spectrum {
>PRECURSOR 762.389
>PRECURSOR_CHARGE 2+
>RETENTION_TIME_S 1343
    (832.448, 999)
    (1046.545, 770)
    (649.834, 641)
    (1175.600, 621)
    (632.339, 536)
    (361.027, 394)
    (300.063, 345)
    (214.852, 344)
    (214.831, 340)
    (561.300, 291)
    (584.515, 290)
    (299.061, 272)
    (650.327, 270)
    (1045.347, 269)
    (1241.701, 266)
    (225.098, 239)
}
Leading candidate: GKYEDVK[Lactyl]AGETVR (40%); alternatively something unlisted (60%)
Matched peaks:
- y5, 561.300
- y6, 632.339
- y7, 832.448
- y9, 1046.545
- y10, 1175.600

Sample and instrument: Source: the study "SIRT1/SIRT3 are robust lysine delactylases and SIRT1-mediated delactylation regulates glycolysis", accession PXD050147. This one is from Homo sapiens. Sample conditions: strain: HepG2; material: cells; health: hepatoblastoma; genotype: wild type; extract: lysine lactylation peptide enrichment (pan anti-Kla). Proteolysis: trypsin. Instrument = Q Exactive HF; fragmentation = HCD.